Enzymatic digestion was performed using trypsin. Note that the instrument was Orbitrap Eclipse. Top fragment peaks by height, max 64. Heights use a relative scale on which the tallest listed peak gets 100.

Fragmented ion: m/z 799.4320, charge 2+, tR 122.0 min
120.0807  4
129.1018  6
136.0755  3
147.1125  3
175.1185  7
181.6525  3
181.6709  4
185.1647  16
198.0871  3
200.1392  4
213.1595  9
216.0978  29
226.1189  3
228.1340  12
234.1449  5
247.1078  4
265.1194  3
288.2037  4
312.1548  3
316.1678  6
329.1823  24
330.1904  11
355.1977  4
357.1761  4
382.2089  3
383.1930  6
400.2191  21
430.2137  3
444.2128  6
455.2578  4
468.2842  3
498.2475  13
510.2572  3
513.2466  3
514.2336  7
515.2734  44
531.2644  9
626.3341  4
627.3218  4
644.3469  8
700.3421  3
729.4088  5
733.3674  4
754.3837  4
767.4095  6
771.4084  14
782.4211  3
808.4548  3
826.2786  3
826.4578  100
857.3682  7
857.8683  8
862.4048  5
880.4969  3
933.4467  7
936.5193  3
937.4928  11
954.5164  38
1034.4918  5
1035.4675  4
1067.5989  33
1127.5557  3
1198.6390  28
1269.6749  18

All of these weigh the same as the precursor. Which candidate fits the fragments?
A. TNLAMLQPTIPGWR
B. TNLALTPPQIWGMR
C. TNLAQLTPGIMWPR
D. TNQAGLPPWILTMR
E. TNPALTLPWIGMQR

Answer: A
Matched b and y ions: 13 for A, 8 for B, 6 for C, 2 for D and 3 for E.

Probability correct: 99%
Peaks accounted for:
y1 175.12
b2-H2O 198.09
internal-NL-CO 200.14
b2 216.10
internal-QP 226.12
internal-NL 228.13
b3-NH3 312.15
internal-LAM 316.17
b3 329.18
b4-H2O 382.21
b4-NH3 383.19
b4 400.22
internal-NLAM 430.21
y4-NH3 498.25
b5-H2O 513.25
b5-NH3 514.23
y4 515.27
b5 531.26
b6-H2O 626.33
b6-NH3 627.32
b6 644.35
y6 729.41
b7-H2O 754.38
y7-H2O 808.45
y7 826.46
y8-NH3 937.49
y8 954.52
y9 1067.60
y10 1198.64
y11 1269.67
Likely co-fragmented peptide: NTVEIVSGIC[Carbamidomethyl]EC[Carbamidomethyl]TAEAMQDLR (3+, m/z 799.37): y2 288.20, b4 444.21, y6 733.37, y7 862.40, y8 933.45, y9 1034.49